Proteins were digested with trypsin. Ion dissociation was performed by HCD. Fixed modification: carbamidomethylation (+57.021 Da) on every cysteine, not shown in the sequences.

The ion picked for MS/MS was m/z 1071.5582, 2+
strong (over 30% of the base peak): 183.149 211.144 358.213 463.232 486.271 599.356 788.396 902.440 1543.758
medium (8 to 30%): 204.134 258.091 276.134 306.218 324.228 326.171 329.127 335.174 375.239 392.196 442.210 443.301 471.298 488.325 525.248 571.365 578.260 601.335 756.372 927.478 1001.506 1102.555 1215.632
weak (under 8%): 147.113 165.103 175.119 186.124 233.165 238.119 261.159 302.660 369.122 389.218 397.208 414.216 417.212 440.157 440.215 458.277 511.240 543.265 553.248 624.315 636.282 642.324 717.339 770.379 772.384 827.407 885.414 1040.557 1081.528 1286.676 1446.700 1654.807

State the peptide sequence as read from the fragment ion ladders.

Precursor m/z = 1071.5582, charge = 2+, neutral mass = 2141.102 Da.

For the y series, read from the C-terminus and start from water plus a proton (19.018):
y1 147.113: +128.095 = K
y2 204.134: +57.021 = G
y3 335.174: +131.040 = M
y4 392.196: +57.022 = G
y5 463.232: +71.036 = A
y6 578.260: +115.028 = D
y8 788.396: +210.136 = possibly L/I + P
y9 902.440: +114.044 = N
y10 1001.506: +99.066 = V
y11 1102.555: +101.049 = T
y12 1215.632: +113.077 = L/I
y13 1286.676: +71.044 = A
y14 1446.700: +160.024 = C(+57.02)
y15 1543.758: +97.058 = P
Difference between MH+ and the last y ion: 598.35 = an unresolved gap

b series | from N-terminus | start H+ (1.007):
b2 211.144: +210.137 = possibly L/I + P
b3 324.228: +113.084 = L/I
b4 471.298: +147.070 = F
b5 599.356: +128.058 = Q
b(n) 927.478: +328.122 = an unresolved gap
b(n) 1040.557: +113.079 = L/I

Result: {210.137}LFQPCALTVN{210.136}DAGMGK, incomplete where a mass is shown. L is written for L/I.

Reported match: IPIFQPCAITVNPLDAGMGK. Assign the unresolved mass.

IP accounts for the 210.137 gap (calc. 210.137).
PL accounts for the 210.136 gap (calc. 210.137).
The peptide's calculated mass is 2141.101 Da.

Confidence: 99%
Peaks accounted for:
147.113,y(1)
183.149,a(2)
186.124,y(2)-H2O
204.134,y(2)
211.144,b(2)
233.165,internal IF-CO
258.091,internal PC
261.159,internal IF
276.134,internal FQ
306.218,b(3)-H2O
324.228,b(3)
326.171,internal PLD
329.127,internal PCA
335.174,y(3)
358.213,internal PIF
389.218,internal IFQ
392.196,y(4)
397.208,internal PLDA
440.215,internal NPLD
442.210,internal PCAI
443.301,a(4)
463.232,y(5)
471.298,b(4)
486.271,internal PIFQ
543.265,y(11)-NH3^2+
578.260,y(6)
599.356,b(5)
642.324,internal PCAITV
770.379,y(8)-H2O
772.384,y(15)^2+
788.396,y(8)
827.407,y(16)-H2O^2+
885.414,y(9)-NH3
902.440,y(9)
927.478,b(8)
1001.506,y(10)
1040.557,b(9)
1102.555,y(11)
1215.632,y(12)
1286.676,y(13)
1446.700,y(14)
1543.758,y(15)